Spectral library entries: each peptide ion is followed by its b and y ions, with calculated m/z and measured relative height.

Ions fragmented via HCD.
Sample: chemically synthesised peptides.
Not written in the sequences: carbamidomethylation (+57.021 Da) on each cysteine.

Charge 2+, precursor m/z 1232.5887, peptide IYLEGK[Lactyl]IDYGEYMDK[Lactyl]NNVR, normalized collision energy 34
1) [175.119, 100] <y1>
2) [277.155, 70] <b2>
3) [502.273, 19] <y4>
4) [702.389, 72] <y5>
5) [776.419, 18] <b6>
6) [1111.520, 27] <y8>
7) [1240.563, 26] <y9>
8) [1297.584, 52] <y10>
9) [1460.647, 48] <y11>
10) [1575.674, 68] <y12>
11) [1688.758, 32] <y13>

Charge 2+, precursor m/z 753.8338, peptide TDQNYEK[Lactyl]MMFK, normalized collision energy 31
1) [147.113, 86] <y1>
2) [217.082, 100] <b2>
3) [294.181, 85] <y2>
4) [345.140, 29] <b3>
5) [425.222, 52] <y3>
6) [476.206, 30] <b7^2+>
7) [524.746, 10] <y7^2+>
8) [556.262, 56] <y4>
9) [622.247, 14] <b5>
10) [751.289, 1] <b6>
11) [756.378, 53] <y5>
12) [885.421, 72] <y6>
13) [951.405, 4] <b7>
14) [1048.484, 48] <y7>
15) [1082.446, 5] <b8>
16) [1162.527, 67] <y8>
17) [1290.586, 13] <y9>
18) [1405.613, 2] <y10>

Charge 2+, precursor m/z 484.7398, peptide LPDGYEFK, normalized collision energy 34
1) [147.113, 20] <y1>
2) [211.144, 6] <b2>
3) [294.181, 59] <y2>
4) [326.171, 2] <b3>
5) [383.193, 1] <b4>
6) [423.224, 12] <y3>
7) [428.198, 88] <y7^2+>
8) [546.256, 1] <b5>
9) [586.287, 6] <y4>
10) [643.309, 57] <y5>
11) [675.298, 1] <b6>
12) [758.336, 100] <y6>
13) [855.388, 59] <y7>

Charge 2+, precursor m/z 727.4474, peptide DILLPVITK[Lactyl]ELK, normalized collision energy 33
1) [147.113, 2] <y1>
2) [229.118, 75] <b2>
3) [260.197, 2] <y2>
4) [342.202, 50] <b3>
5) [389.239, 1] <y3>
6) [402.247, 1] <y6^2+>
7) [455.286, 2] <b4>
8) [500.308, 10] <y8^2+>
9) [556.850, 1] <y9^2+>
10) [589.356, 6] <y4>
11) [690.403, 12] <y5>
12) [803.487, 15] <y6>
13) [902.556, 6] <y7>
14) [999.608, 100] <y8>
15) [1112.693, 9] <y9>
16) [1225.777, 4] <y10>

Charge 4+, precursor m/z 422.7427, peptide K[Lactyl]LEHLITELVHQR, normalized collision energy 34
1) [175.119, 28] <y1>
2) [220.622, 28] <y3^2+>
3) [270.156, 8] <y4^2+>
4) [290.658, 9] <b4^2+>
5) [303.178, 35] <y2>
6) [303.180, 35] <b7^3+>
7) [314.207, 12] <b2>
8) [326.698, 12] <y5^2+>
9) [391.219, 3] <y6^2+>
10) [415.907, 9] <y10^3+>
11) [440.236, 100] <y3>
12) [441.743, 21] <y7^2+>
13) [443.250, 18] <b3>
14) [498.285, 5] <y8^2+>
15) [539.305, 51] <y4>
16) [554.827, 3] <y9^2+>
17) [580.309, 30] <b4>
18) [652.389, 34] <y5>
19) [693.393, 13] <b5>
20) [781.432, 23] <y6>
21) [806.477, 9] <b6>
22) [882.479, 39] <y7>
23) [907.525, 5] <b7>
24) [995.563, 8] <y8>
25) [1036.567, 6] <b8>